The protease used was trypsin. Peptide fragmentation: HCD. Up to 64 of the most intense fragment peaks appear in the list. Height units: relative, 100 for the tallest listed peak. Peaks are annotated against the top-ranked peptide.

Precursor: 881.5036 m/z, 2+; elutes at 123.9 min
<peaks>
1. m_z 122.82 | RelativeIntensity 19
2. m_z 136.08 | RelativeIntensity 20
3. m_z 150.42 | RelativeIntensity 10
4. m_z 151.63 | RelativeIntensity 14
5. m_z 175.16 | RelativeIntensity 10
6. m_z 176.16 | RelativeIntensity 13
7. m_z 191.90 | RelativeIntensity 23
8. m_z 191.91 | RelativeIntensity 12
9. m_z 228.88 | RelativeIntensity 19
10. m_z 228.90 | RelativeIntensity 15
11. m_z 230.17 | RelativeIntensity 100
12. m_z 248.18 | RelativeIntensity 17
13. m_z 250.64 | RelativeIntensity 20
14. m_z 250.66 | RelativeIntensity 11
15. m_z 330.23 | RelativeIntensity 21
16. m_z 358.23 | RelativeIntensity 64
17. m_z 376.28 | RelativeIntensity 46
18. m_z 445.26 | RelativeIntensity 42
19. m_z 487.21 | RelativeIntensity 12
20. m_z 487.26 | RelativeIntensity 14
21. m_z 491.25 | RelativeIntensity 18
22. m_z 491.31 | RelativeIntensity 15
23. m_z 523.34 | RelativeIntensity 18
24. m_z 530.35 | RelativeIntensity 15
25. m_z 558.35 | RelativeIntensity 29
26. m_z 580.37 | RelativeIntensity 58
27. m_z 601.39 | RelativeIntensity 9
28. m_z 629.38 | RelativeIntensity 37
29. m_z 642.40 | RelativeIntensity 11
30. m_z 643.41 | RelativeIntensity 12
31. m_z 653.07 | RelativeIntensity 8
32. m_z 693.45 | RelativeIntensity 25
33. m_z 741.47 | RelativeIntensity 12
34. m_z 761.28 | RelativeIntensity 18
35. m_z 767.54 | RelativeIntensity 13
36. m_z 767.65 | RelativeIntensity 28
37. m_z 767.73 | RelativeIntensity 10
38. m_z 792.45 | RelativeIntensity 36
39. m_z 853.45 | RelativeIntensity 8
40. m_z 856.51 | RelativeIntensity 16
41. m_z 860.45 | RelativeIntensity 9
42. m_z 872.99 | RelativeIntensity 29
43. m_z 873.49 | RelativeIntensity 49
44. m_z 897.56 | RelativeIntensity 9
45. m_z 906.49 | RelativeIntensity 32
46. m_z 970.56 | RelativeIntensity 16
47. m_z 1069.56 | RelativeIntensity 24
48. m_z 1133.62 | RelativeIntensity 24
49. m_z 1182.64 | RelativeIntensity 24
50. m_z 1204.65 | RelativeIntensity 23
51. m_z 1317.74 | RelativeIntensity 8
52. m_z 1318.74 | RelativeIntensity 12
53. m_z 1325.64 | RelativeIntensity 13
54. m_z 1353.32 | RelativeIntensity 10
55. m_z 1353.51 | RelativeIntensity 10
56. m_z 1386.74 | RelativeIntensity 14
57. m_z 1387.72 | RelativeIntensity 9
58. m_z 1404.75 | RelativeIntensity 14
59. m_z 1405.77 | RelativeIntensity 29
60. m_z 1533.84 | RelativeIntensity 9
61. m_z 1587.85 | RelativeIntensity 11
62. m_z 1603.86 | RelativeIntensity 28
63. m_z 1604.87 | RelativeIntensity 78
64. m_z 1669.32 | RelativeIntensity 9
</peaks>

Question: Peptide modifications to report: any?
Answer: Yes. Mods: a TMT 6/10/11-plex tag on the N-terminus and a TMT 6/10/11-plex tag on K11.

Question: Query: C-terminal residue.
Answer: Lysine, i.e. K.

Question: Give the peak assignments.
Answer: 376.28 -> y1+ +K[TMT6plex], 523.34 -> y2+ +F, 580.37 -> y3+ +G, 693.45 -> y4+ +L, 856.51 -> y5+ +Y, 970.56 -> y6+ +N, 1133.62 -> y7+ +Y, 1204.65 -> y8+ +A, 1317.74 -> y9+ +L, 358.23 -> b1+ +[TMT6plex]-Q, 445.26 -> b2+ +S, 558.35 -> b3+ +L, 629.38 -> b4+ +A, 792.45 -> b5+ +Y, 906.49 -> b6+ +N, 1069.56 -> b7+ +Y, 1182.64 -> b8+ +L, 1386.74 -> b10+ +GF, 330.23 -> a1+, 530.35 -> a3+, 601.39 -> a4+, 872.99 -> p-NH3++, 136.08 -> Imm-Y, 230.17 -> tag ion, 873.49 -> p-NH3++ M+1, 1318.74 -> y9+ M+1

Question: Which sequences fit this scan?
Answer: [TMT6plex]-QSLAYNYLGFK[TMT6plex]
Confidence: firm, 99%